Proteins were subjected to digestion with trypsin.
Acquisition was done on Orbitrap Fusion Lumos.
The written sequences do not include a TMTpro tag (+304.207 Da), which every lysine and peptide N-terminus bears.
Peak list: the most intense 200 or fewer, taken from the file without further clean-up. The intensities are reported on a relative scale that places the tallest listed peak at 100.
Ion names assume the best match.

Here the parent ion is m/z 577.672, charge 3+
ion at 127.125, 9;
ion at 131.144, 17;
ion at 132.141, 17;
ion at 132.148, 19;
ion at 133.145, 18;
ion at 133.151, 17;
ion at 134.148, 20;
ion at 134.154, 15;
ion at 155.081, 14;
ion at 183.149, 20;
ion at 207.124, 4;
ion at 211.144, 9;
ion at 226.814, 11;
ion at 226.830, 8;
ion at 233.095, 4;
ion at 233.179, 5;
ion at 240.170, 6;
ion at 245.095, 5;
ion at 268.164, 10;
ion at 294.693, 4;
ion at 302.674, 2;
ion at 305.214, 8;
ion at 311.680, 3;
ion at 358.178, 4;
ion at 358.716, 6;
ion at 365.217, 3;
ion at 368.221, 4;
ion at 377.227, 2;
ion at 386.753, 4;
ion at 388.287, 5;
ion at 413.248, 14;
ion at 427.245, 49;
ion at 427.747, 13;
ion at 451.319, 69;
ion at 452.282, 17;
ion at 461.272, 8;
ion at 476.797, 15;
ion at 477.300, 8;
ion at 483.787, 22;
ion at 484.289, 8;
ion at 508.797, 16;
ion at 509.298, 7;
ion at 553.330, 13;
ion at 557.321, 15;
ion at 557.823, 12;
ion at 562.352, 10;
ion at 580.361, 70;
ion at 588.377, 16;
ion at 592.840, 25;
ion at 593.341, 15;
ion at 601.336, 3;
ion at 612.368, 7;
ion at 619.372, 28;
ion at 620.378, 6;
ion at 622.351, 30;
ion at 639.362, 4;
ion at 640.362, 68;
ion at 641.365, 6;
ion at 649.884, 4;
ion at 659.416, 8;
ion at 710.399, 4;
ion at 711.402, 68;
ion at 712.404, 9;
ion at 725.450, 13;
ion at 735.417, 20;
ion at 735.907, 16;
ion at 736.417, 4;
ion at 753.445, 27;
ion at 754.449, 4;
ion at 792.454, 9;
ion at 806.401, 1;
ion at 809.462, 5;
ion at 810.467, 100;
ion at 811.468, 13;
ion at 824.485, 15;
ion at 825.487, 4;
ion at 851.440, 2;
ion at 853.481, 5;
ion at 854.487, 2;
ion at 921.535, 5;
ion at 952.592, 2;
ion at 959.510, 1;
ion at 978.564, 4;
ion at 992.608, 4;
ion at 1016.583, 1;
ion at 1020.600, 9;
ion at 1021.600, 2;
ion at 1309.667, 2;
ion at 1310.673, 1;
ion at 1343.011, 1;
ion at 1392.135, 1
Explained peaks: 451.32 y1 +K, 580.36 y2 +E, 711.40 y3 +M, 824.49 y4 +L, 921.54 y5 +P, 461.27 y5^2, 978.56 y6 +G, 427.25 y9^3 +TSI, 452.28 b1 +F, 553.33 b2 +T, 640.36 b3 +S, 753.45 b4 +I, 810.47 b5 +G, 1020.60 b7 +PL, 562.35 y2-H2O, 622.35 b3-H2O, 792.45 b5-H2O, 612.37 a3, 725.45 a4, 992.61 a7, 155.08 GP internal, 183.15 PL-CO internal, 211.14 PL internal, 268.16 IGP internal, 305.21 whole tag, 127.13 reporter ion, 131.14 reporter ion, 132.14 reporter ion, 132.15 reporter ion, 133.15 reporter ion, 133.15 reporter ion, 134.15 reporter ion, 134.15 reporter ion, 641.37 b3 M+1, 712.40 y3 M+1, 754.45 b4 M+1, 811.47 b5 M+1, 825.49 y4 M+1, 1021.60 b7 M+1
Suggested sequence: FTSIGPLMEK
Est. probability: 99%
Modifications: only the fixed ones; Molecular formula: C67[13C]14H133N13[15N]4O21S; Backbone bonds with an ion: 9 of 9; Stretches of unproven order: none